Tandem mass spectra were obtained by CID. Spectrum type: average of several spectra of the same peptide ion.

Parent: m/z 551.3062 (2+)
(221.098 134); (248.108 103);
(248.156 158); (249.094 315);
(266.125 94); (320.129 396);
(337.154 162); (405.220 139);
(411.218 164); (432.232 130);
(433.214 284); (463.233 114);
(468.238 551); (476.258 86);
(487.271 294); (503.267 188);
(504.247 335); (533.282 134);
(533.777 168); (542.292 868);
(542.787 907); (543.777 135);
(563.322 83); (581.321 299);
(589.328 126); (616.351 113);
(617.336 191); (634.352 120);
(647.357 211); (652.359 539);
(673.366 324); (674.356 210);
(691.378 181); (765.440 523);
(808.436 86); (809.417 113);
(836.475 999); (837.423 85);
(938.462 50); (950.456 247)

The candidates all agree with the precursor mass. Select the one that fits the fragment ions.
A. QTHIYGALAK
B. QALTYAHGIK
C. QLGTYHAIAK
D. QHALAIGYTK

D
Compare the matched b and y ions: 1 for A, 1 for B, 1 for C and 12 for D.

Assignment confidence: confident, 99%
Annotation:
- y2, 248.156
- y3, 411.218
- y4, 468.238
- y5, 581.321
- y6, 652.359
- y7, 765.440
- y8, 836.475
- y9^2+, 487.271
- b2, 266.125
- b3, 337.154
- b6, 634.352
- b7, 691.378
- b2-H2O, 248.108
- b2-NH3, 249.094
- b3-NH3, 320.129
- b4-H2O, 432.232
- b4-NH3, 433.214
- b5-H2O, 503.267
- b5-NH3, 504.247
- b6-H2O, 616.351
- b6-NH3, 617.336
- b7-H2O, 673.366
- b7-NH3, 674.356
- b9-NH3, 938.462
- precursor-H2O^2+, 542.292
- precursor-NH3^2+, 542.787